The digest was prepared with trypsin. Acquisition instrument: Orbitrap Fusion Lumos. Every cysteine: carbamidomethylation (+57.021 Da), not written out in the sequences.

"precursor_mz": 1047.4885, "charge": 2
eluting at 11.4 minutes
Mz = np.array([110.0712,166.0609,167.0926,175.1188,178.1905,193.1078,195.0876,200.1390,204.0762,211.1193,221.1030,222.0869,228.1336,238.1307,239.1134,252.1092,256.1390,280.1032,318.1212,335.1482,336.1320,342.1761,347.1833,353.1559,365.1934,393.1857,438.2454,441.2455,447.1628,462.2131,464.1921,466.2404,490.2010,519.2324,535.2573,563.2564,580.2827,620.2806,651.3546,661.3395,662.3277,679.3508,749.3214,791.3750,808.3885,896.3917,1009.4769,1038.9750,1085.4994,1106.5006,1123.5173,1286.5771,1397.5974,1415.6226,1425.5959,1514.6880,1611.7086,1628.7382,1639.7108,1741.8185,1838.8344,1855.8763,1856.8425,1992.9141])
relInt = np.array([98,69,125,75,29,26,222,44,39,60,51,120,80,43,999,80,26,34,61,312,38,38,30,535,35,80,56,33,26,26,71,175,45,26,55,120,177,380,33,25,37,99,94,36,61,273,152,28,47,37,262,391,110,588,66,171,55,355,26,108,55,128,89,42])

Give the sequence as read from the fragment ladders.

The precursor at m/z 1047.4885 with charge 2+ has a neutral mass of 2092.962 Da.

In the y series, reading runs from the C-terminus and begins at water plus a proton (19.018):
y1 175.1188: +156.1010 = R
y2 335.1482: +160.0294 = C(+57.02)
y3 464.1921: +129.0439 = E
y4 563.2564: +99.0643 = V
y5 620.2806: +57.0242 = G
y6 749.3214: +129.0408 = E
y7 896.3917: +147.0703 = F
y8 1009.4769: +113.0852 = L/I
y9 1123.5173: +114.0404 = N
y10 1286.5771: +163.0598 = Y
y11 1415.6226: +129.0455 = E
y12 1514.6880: +99.0654 = V
y13 1628.7382: +114.0502 = N
y14 1741.8185: +113.0803 = L/I
y15 1855.8763: +114.0578 = N
Gap from the last y ion to MH+: 238.09 = a gap (could be H + T, in either order)

Here is the b series, read from the N-terminus and starting from a proton (1.007):
b2 239.1134: +238.1061 = a gap (could be H + T, in either order)
b3 353.1559: +114.0425 = N
b4 466.2404: +113.0845 = L/I
b5 580.2827: +114.0423 = N
b6 679.3508: +99.0681 = V
b7 808.3885: +129.0377 = E
b9 1085.4994: +277.1109 = a gap (could be N + Y, in either order)

Sequence with mass gaps: {238.1061}NLNVEYNLFEGVECR. Any L could be I.

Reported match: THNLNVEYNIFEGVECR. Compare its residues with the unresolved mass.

238.1061 = TH (calculated 238.107)
Its calculated mass is 2092.964 Da, and the precursor gives 2092.962.

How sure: high
Ion assignments: 239.1134 -> b(2) | 1415.6226 -> y(11) | 353.1559 -> b(3) | 1286.5771 -> y(10) | 620.2806 -> y(5) | 1628.7382 -> y(13) | 335.1482 -> y(2) | 896.3917 -> y(7) | 1123.5173 -> y(9) | 580.2827 -> b(5) | 466.2404 -> b(4) | 1514.6880 -> y(12) | 1009.4769 -> y(8) | 1855.8763 -> y(15) | 563.2564 -> y(4) | 1741.8185 -> y(14) | 679.3508 -> b(6) | 110.0712 -> imm(H) | 749.3214 -> y(6) | 228.1336 -> NL internal | 252.1092 -> HN internal | 175.1188 -> y(1) | 464.1921 -> y(3) | 808.3885 -> b(7) | 318.1212 -> y(2)-NH3 | 211.1193 -> a(2) | 438.2454 -> a(4) | 1611.7086 -> y(13)-NH3 | 1838.8344 -> y(15)-NH3 | 221.1030 -> b(2)-H2O | 1085.4994 -> b(9) | 200.1390 -> NL-CO internal | 1992.9141 -> y(16) | 342.1761 -> NLN internal | 336.1320 -> b(3)-NH3 | 1106.5006 -> y(9)-NH3 | 662.3277 -> b(6)-NH3 | 365.1934 -> HNL internal | 441.2455 -> NLNV internal | 651.3546 -> a(6) | 1038.9750 -> precursor-NH3++ | 447.1628 -> y(3)-NH3 | 661.3395 -> b(6)-H2O